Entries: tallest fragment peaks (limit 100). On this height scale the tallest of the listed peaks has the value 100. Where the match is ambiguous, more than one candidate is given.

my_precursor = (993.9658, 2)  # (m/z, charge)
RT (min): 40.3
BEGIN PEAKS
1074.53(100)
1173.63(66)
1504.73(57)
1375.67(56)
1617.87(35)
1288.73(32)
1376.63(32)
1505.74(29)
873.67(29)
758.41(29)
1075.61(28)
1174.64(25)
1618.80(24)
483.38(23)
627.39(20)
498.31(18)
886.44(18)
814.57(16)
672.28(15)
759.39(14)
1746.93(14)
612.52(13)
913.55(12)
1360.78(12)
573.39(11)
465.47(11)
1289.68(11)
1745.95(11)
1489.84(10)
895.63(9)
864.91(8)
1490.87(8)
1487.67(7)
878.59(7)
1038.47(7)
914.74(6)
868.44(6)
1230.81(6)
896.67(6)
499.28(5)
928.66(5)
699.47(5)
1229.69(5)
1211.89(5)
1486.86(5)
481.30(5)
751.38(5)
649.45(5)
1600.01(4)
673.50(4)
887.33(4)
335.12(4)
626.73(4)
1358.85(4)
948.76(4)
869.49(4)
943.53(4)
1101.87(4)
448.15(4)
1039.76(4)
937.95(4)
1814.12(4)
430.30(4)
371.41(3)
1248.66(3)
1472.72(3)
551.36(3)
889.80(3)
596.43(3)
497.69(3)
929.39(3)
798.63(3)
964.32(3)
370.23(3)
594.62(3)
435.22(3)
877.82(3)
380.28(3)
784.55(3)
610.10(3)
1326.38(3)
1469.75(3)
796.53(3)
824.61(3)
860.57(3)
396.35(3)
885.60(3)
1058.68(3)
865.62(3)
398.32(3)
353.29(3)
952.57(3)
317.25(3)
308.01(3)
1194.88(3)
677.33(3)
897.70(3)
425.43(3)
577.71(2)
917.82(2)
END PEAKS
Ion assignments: y2-18 317.25, y2 335.12, b3-17 353.29, b3 370.23, b4-18 465.47, y3-17 481.30, b4 483.38, y3 498.31, y3 M+1 499.28, b5 612.52, y4 627.39, b6 699.47, y5 758.41, y5 M+1 759.39, b7-18 796.53, b7 814.57, y6-18 868.44, y14^2 873.67, a8 885.60, y6 886.44, y6 M+1 887.33, b8-18 895.63, b8 913.55, b8 M+1 914.74, y8 1074.53, y8 M+1 1075.61, y9 1173.63, y9 M+1 1174.64, b11 1229.69, y10 1288.73, y10 M+1 1289.68, b12 1360.78, y11 1375.67, y11 M+1 1376.63, b13-17 1472.72, y12-17 1487.67, b13 1489.84, b13 M+1 1490.87, y12 1504.73, y12 M+1 1505.74, y13 1617.87, y13 M+1 1618.80, y14 1745.95, y14 M+1 1746.93
Top hit: IQKLESDVSTQMEYC[Carbamidomethyl]R
Estimated confidence: 0.99
Mods: carbamidomethylation on C15 | Chemical formula: C82H135N23O30S2 | Calculated mass: 1985.9187 Da | Precursor mass error: -0.8 ppm | Intensity explained: 79% | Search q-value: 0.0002 | Measured neutral mass: 1985.917 Da

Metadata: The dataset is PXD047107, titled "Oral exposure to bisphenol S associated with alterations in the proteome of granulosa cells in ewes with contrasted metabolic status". Sampled organism(s): Ovis aries. The study examines how chronic oral bisphenol S exposure (0 or 50 µg/kg/day) affects the granulosa cell proteome of ewes on restricted or well-fed diets, in a 2x2 design with 4 pooled biological replicates per group. Sample details: strain: Ile-de-France; material: granulosa cells from preovulatory follicles; fraction: gel band 1. The protease here was trypsin. Note that the instrument was LTQ Orbitrap Velos. Low-resolution MS/MS; allow 0.5 m/z on fragment masses.